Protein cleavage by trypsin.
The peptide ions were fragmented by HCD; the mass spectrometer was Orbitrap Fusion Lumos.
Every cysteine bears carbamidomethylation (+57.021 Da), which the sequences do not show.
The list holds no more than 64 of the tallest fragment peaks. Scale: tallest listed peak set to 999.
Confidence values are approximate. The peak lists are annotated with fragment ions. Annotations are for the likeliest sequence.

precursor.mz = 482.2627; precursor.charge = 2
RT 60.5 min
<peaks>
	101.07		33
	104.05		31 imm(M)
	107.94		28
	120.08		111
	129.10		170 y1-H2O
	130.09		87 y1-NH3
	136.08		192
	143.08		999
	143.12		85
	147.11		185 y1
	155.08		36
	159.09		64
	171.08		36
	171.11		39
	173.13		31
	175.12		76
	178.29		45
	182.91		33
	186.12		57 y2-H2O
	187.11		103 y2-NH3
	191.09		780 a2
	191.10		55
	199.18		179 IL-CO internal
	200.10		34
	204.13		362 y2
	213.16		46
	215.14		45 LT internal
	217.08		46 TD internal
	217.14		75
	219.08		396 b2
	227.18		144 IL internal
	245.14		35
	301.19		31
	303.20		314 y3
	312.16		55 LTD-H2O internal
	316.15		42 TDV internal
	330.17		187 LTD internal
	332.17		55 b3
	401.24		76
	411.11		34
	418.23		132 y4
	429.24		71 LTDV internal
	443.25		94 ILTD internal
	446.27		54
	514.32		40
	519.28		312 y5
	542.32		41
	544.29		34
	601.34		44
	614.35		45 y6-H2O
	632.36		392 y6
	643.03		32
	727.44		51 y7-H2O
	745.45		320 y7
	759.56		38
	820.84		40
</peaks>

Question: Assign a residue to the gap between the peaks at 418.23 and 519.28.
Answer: The separation is 101.05, consistent with threonine (T) at residue mass 101.05.

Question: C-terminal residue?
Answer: K, lysine.

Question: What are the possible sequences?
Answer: SMILTDVGK
Assignment confidence: 0.99
Alternatives: -

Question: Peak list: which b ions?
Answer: b2 and b3.